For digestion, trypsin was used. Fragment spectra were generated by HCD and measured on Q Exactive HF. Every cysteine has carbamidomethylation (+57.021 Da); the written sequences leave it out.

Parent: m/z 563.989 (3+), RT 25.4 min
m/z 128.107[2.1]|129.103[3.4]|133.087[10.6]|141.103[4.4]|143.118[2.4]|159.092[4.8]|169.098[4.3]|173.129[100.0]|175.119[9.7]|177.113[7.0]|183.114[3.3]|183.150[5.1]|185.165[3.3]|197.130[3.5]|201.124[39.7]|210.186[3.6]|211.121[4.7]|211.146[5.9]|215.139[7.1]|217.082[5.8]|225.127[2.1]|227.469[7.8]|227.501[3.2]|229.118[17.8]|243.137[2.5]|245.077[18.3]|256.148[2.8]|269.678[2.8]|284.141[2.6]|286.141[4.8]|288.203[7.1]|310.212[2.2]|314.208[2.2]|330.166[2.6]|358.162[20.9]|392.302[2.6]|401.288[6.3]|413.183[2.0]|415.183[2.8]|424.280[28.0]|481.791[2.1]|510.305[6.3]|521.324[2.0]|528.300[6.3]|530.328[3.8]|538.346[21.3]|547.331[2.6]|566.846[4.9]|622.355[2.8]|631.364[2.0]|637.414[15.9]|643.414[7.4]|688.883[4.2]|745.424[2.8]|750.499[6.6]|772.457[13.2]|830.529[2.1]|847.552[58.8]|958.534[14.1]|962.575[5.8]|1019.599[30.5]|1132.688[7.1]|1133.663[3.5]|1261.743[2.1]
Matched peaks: 175.12 is y1; 288.20 is y2; 401.29 is y3; 538.35 is y4; 269.68 is y4++; 637.41 is y5; 750.50 is y6; 847.55 is y7; 424.28 is y7++; 962.58 is y8; 481.79 is y8++; 1019.60 is y9; 510.31 is y9++; 1132.69 is y10; 566.85 is y10++; 1261.74 is y11; 631.36 is y11++; 688.88 is y12++; 745.42 is y13++; 201.12 is b2; 314.21 is b3; 521.32 is y4-NH3; 830.53 is y7-NH3; 622.36 is y11-H2O++; 183.11 is b2-H2O; 173.13 is a2; 183.15 is int. PL-CO; 211.15 is int. PL; 217.08 is int. DE-CO; 229.12 is int. ID; 245.08 is int. DE; 286.14 is int. IGD; 310.21 is int. PLV; 358.16 is int. IDE; 415.18 is int. DEIG
Best candidate: TVIDEIGDPLVHLIR
Probability correct: 0.99
Mods: none; Elemental formula: C76H128N20O23; Neutral mass: 1688.945 Da